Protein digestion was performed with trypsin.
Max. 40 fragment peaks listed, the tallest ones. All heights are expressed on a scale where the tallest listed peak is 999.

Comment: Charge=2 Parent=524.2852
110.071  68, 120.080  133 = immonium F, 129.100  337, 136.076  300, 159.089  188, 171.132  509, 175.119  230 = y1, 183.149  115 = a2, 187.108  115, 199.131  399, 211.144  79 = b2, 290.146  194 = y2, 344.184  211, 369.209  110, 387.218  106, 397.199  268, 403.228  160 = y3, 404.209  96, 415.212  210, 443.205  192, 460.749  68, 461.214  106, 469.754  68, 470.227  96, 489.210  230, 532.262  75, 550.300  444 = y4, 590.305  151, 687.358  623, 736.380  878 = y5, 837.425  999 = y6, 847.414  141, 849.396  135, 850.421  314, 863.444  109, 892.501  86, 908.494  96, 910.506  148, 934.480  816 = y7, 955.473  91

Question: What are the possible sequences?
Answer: IPTWFLN[Deamidated]R
Assignment confidence: firm

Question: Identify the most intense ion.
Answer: The m/z 837.425 peak is y6, meaning the last 6 residues (TWFLNR), charge 1+.

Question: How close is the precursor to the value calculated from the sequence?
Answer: Error in ppm: +0.9 (calculated m/z 524.2847).

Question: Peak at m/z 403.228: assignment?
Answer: m/z 403.228, ion y3, the last 3 residues (LNR), charge 1+.